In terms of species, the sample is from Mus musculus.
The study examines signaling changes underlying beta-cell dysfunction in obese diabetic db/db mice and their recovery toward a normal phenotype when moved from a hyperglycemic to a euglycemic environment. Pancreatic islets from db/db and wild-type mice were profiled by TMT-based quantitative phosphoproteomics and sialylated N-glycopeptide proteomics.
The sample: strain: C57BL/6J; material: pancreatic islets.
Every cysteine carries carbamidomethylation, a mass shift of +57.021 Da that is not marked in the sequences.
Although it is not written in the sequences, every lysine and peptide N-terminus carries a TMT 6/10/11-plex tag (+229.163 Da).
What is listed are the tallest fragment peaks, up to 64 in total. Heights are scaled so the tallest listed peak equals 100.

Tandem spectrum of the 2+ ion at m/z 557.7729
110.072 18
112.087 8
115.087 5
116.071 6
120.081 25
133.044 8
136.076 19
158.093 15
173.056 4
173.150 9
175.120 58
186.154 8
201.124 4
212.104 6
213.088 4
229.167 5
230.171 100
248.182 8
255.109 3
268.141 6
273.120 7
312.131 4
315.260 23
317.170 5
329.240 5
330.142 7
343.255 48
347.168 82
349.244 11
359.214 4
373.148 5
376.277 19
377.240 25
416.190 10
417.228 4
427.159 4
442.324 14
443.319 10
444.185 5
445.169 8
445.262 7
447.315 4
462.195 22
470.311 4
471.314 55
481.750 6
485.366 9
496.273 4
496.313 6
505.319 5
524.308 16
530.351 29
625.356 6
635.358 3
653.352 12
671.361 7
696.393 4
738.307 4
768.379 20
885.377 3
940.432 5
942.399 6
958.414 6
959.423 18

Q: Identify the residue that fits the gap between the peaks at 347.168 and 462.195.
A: Observed difference: 115.027. Matching residue: asparagine (N) with deamidation. Residue mass: 115.027.

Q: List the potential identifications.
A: {"FFQ(+0.98)N(+0.98)GN(+0.98)R": "confident, 99%"}

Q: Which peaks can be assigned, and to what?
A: 112.087 imm. R-NH3, 120.081 imm. F, 158.093 y1-NH3, 175.120 y1, 230.171 whole tag, 273.120 y2-NH3, 330.142 y3-NH3, 347.168 y3, 349.244 a1, 377.240 b1, 444.185 y4-H2O, 445.169 y4-NH3, 462.195 y4, 496.313 a2, 524.308 b2, 625.356 a3, 653.352 b3, 738.307 y6, 768.379 b4, 940.432 b6